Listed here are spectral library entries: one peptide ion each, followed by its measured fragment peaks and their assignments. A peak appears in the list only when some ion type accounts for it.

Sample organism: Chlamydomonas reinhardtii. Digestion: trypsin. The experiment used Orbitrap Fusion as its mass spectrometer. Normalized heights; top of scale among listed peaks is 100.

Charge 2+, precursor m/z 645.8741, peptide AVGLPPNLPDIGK
143.118 25 a2
171.113 16 b2
228.134 75 b3
317.218 20 y3
325.186 15 internal-PNL
475.769 99 y9 2+
529.298 25 y5
634.318 18 internal-PPNLPD
642.383 16 y6
853.481 21 y8
950.528 100 y9
Confidence: firm, 99%

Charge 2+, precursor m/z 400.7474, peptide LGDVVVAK
72.081 5 immonium V
86.097 100 immonium L/I
129.102 5 y1-H2O
143.117 5 a2
171.112 9 b2
218.149 11 y2
272.124 10 internal-GDV
286.138 3 b3
314.170 4 internal-DVV
317.217 9 y3
371.192 10 internal-GDVV
416.284 5 y4
515.352 3 y5
687.400 13 y7
Confidence: firm, 99%